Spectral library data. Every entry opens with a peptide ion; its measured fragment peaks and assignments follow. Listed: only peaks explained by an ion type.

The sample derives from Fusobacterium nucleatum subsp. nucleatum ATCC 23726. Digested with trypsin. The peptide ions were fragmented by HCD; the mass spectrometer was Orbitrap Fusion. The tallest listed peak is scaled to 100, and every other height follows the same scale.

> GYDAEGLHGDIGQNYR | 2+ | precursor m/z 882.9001
159.077	5	DA-CO internal
175.119	13	y1
187.072	10	DA internal
193.098	29	a2
195.088	6	HG internal
201.087	5	AE internal
221.093	17	b2
229.119	4	DI internal
251.151	4	LH internal
258.109	9	AEG internal
279.099	7	YD internal
308.173	5	GLH internal
310.115	10	HGD internal
316.115	4	DAE internal
321.157	4	y2-NH3
336.120	46	b3
338.183	8	y2
373.136	6	DAEG internal
407.157	6	b4
423.200	6	LHGD internal
435.200	8	y3-NH3
452.226	7	y3
530.254	43	y9²⁺
580.285	5	y4
593.222	5	b6
615.306	6	y11²⁺
615.807	7	y11²⁺ M+1
637.307	33	y5
670.822	4	y12-H2O²⁺
715.347	6	y13²⁺
733.368	4	y6-NH3
750.391	77	y6
772.861	4	y14²⁺
815.372	7	a8
843.365	6	b8
865.418	22	y7
874.395	4	prec-NH3²⁺
904.433	5	y8-H2O
922.440	100	y8
1015.415	9	b10
1042.475	8	y9-NH3
1059.499	76	y9
1172.583	10	y10
1229.605	30	y11
1358.647	11	y12
ID confidence: very strong